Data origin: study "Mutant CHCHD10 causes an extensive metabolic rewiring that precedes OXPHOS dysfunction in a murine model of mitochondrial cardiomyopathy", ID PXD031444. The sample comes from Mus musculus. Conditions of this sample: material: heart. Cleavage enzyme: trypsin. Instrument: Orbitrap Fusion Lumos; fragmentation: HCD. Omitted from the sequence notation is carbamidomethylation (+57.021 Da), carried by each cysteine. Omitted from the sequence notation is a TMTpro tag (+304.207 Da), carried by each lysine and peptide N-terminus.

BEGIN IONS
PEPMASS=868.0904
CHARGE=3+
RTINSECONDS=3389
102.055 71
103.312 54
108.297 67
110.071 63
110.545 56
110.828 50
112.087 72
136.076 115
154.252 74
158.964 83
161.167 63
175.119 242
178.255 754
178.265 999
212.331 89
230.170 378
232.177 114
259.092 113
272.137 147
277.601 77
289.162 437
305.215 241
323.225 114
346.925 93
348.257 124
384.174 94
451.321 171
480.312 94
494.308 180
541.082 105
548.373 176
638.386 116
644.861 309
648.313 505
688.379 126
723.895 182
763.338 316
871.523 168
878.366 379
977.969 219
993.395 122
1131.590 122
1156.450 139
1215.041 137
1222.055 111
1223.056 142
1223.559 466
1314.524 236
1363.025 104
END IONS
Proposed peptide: KSYWDSAYDDDVMENR (0.90)
Error: +7.3 ppm; Matched intensity: 43%; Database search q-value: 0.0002; Observed mass: 2601.249 Da; Order not shown by the fragments: K1-Y3, W4-D5, V12-E14
Matched peaks: 102.055 (imm. E); 112.087 (imm. R-17); 136.076 (imm. Y); 175.119 (y1); 272.137 (y2-17); 289.162 (y2); 305.215 (cleaved tag); 494.308 (b3^2+); 644.861 (b5^2+); 648.313 (y5); 688.379 (b6^2+); 723.895 (b7^2+); 763.338 (y6); 878.366 (y7); 977.969 (b11^2+); 993.395 (y8); 1156.450 (y9); 1314.524 (y11)